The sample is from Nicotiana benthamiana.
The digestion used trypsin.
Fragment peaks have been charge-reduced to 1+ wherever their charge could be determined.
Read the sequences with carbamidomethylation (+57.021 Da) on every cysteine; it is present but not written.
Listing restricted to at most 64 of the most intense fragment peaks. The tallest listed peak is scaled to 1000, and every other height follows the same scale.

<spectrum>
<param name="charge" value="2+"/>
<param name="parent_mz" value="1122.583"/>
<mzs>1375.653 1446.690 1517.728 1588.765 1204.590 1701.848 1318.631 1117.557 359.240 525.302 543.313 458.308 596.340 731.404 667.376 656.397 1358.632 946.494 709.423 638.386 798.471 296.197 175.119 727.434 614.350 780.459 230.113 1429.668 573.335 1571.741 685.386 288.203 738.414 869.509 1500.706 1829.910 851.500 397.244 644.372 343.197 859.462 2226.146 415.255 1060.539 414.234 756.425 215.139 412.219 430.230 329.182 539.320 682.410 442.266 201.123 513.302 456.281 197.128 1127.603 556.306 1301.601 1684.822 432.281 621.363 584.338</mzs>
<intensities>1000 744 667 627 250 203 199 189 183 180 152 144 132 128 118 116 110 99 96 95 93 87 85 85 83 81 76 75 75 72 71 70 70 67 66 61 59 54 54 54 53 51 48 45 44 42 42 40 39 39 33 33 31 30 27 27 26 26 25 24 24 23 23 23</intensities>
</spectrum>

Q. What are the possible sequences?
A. ITVTQLAAAGNSGNSQSADVALR
Conf.: 0.99

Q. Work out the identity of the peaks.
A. 175.119 (y1), 197.128 (b2-H2O), 201.123 (internal-TV), 215.139 (b2), 230.113 (internal-TQ), 288.203 (y2), 296.197 (b3-H2O), 329.182 (internal-VTQ), 343.197 (internal-TQL), 359.240 (y3), 397.244 (b4-H2O), 414.234 (internal-TQLA), 415.255 (b4), 430.230 (internal-TVTQ), 442.266 (internal-VTQL), 458.308 (y4), 525.302 (b5-H2O), 543.313 (b5), 556.306 (y5-NH3), 573.335 (y5), 638.386 (b6-H2O), 644.372 (y6), 656.397 (b6), 709.423 (b7-H2O), 727.434 (b7), 731.404 (y7), 780.459 (b8-H2O), 798.471 (b8), 851.500 (b9-H2O), 859.462 (y8), 869.509 (b9), 946.494 (y9), 1060.539 (y10), 1117.557 (y11), 1127.603 (b12), 1204.590 (y12), 1301.601 (y13-NH3), 1318.631 (y13), 1358.632 (y14-NH3), 1375.653 (y14), 1429.668 (y15-NH3), 1446.690 (y15), 1500.706 (y16-NH3), 1517.728 (y16), 1571.741 (y17-NH3), 1588.765 (y17), 1684.822 (y18-NH3), 1701.848 (y18), 1829.910 (y19)

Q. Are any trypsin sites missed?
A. Zero.